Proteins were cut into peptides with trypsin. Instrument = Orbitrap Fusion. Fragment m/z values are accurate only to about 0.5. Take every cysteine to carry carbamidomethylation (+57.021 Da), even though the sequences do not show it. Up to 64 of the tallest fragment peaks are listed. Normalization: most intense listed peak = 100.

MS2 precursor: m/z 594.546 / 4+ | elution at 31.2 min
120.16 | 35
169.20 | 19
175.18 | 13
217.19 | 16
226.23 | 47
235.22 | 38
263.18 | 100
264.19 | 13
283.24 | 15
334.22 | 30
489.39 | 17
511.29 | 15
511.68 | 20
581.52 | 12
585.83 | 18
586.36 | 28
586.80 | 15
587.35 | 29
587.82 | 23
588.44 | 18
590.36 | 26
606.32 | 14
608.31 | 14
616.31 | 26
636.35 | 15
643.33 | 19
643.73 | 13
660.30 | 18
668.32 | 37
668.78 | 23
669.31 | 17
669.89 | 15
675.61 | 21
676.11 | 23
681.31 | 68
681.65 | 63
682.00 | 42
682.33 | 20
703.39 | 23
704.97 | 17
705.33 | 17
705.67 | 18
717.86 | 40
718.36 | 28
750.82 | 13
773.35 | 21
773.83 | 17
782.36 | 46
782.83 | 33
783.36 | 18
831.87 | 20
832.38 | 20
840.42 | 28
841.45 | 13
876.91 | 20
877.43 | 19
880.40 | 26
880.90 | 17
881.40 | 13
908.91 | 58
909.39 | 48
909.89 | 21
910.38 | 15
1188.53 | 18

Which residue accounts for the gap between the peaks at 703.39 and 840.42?
That is a gap of 137.03, so it matches histidine (H) (residue mass 137.06).

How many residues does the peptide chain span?
It contains 21 residues.

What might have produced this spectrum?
{"FDAPQGPVEVM[Oxidation]PNHHLSQTVR": 0.99}

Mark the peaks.
120.16 (Imm-F); 175.18 (y1); 235.22 (a2); 263.18 (b2); 334.22 (b3); 489.39 (y8^2); 590.36 (y5); 616.31 (b6); 668.32 (y11^2); 681.31 (y18^3); 703.39 (y6); 705.33 (y19^3); 717.86 (y12^2); 782.36 (y13^2); 831.87 (y14^2); 840.42 (y7); 841.45 (y7 13C); 880.40 (y15^2); 908.91 (y16^2); 1188.53 (y10)

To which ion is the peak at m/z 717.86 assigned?
m/z: 717.86 | Ion: y12^2 | Description: the last 12 residues (VMPNHHLSQTVR), charge 2+

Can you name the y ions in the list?
y1, y5, y6, y7, y8, y10, y11, y12, y13, y14, y15, y16, y18 and y19.

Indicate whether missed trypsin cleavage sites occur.
Zero missed sites.

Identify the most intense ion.
The ion b2 gives the peak at m/z 263.18; it corresponds to the first 2 residues (FD), charge 1+.